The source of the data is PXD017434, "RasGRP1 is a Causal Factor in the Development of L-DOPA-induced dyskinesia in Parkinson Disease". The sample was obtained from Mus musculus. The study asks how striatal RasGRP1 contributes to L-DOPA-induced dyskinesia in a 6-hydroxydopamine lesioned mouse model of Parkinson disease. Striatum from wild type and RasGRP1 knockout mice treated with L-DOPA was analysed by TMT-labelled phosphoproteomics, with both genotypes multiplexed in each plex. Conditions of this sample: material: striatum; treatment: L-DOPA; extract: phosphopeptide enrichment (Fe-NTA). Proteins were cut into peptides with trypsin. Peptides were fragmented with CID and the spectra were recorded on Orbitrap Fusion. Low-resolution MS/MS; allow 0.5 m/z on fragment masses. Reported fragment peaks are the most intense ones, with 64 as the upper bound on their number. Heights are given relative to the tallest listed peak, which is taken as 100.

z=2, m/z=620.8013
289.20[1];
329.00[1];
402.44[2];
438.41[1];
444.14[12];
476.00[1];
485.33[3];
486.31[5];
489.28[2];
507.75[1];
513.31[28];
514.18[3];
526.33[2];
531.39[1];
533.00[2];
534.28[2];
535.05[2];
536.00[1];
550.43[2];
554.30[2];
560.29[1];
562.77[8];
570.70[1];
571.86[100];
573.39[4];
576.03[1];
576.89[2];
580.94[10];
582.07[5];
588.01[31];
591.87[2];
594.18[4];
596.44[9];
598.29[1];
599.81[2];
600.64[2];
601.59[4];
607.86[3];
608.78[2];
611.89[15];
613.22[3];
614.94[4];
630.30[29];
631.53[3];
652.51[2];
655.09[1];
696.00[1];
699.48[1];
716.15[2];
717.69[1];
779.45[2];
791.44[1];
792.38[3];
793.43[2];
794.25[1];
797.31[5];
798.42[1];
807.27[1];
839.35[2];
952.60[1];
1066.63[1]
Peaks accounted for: {"630.30": "y5", "797.31": "y6", "444.14": "b2", "839.35": "b5", "613.22": "y5-NH3", "513.31": "b3-H3PO4", "594.18": "b3-NH3", "571.86": "p-H3PO4++", "611.89": "p-H2O++", "514.18": "b3-H3PO4 isotope", "798.42": "y6 isotope"}
Candidate sequences:
- [+229.1629]-VDS[+79.9663]PMLNR | confident
Modified residues: a TMT 6/10/11-plex tag on the N-terminus and phosphorylation on S3
Chemical formula: C46[13C]4H87N13[15N]O18PS
Error: -0.4 ppm
Measured neutral mass: 1239.588 Da